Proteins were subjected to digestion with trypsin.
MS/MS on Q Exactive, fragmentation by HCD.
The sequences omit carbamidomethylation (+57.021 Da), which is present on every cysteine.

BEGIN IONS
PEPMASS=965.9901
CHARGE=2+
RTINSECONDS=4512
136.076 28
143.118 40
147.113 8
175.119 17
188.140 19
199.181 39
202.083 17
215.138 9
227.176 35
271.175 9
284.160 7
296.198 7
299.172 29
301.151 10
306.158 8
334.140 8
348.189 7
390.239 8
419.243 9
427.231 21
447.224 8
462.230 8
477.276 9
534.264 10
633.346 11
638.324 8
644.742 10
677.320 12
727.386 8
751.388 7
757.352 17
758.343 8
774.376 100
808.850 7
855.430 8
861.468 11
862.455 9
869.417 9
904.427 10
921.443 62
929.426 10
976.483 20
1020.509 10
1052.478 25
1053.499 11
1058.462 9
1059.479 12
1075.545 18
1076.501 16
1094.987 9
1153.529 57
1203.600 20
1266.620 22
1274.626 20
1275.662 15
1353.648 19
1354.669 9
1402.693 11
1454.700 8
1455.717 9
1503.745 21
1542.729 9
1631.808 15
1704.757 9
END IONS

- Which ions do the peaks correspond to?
  147.113 y1, 348.189 y3, 462.230 y4, 677.320 y6, 774.376 y7, 921.443 y8, 1052.478 y9, 1153.529 y10, 1266.620 y11, 1353.648 y12, 1454.700 y13, 227.176 b2, 390.239 b3, 477.276 b4, 757.352 y7-NH3, 904.427 y8-NH3, 861.468 b8-H2O, 199.181 a2, 202.083 int. NS, 215.138 int. LT, 136.076 imm Y

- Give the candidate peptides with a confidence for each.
  LIYSTSLTMFPTNNNSK, probability 0.99

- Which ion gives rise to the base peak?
  m/z 774.376: y7, the last 7 residues (PTNNNSK), charge 1+.

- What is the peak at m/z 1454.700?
  m/z 1454.700 is due to y13, that is, the last 13 residues (TSLTMFPTNNNSK), charge 1+.

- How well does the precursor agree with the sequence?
  That is an error of +7.8 ppm, since the calculated m/z is 965.9826.

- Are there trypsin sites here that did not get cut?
  None.